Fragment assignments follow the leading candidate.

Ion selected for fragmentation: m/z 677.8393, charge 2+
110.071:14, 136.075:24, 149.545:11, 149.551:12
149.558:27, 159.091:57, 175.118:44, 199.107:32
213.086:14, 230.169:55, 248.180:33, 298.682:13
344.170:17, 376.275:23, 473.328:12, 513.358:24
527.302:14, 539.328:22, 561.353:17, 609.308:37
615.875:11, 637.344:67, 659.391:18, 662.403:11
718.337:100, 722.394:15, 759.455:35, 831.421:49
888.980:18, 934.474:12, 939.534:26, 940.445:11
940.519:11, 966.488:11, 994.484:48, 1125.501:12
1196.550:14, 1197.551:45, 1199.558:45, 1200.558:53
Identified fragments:
y1 +R: 175.118
y4 +LYW: 637.344
b5: 718.337
b6 +L: 831.421
b7 +Y: 994.484
y2-NH3: 344.170
a7: 966.488
immonium Y: 136.075
immonium W: 159.091
intact tag: 230.169
Interpretation: (+229.16)-GQGMDLYWR (99%)
Monoisotopic mass: 1353.6702 Da | Error: -4.6 ppm | Share of listed intensity explained: 42% | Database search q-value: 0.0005 | Protein match: Geranylgeranyl pyrophosphate synthetase (GGPP synthetase)-like protein (CTHT_0051360, G0SDD1) | Measured neutral mass: 1353.664 Da

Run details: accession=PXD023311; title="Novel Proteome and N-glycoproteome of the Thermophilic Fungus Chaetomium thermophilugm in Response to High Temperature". Origin (species): Thermochaetoides thermophila. Sample conditions: strain: CGMCC 3.17990; material: mycelium; medium: CCM medium; time: 3 days growth; temperature: 30, 50 and 55 °C mixed in one TMT set; fraction: 11. Protein digestion was performed with trypsin. Measured on Q Exactive Plus (HCD).